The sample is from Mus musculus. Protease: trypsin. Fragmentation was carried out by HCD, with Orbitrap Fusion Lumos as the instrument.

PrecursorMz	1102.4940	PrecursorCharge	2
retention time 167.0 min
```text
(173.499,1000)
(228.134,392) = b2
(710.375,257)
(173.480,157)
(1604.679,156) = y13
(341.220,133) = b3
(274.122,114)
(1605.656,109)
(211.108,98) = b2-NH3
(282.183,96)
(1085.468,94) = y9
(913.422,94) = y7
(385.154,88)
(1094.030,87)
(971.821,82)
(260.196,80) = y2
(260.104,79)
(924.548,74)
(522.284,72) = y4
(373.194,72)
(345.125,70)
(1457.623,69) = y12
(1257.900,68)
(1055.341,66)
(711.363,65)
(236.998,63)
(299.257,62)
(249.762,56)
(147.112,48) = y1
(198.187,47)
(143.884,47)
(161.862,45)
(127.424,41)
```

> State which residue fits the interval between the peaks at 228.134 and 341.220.
Gap: 113.086 | Match: leucine or isoleucine (L/I) | Residue mass: 113.084

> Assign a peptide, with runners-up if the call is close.
* VQLC(+57.02)VFDEQGDEDFFDLK, 0.99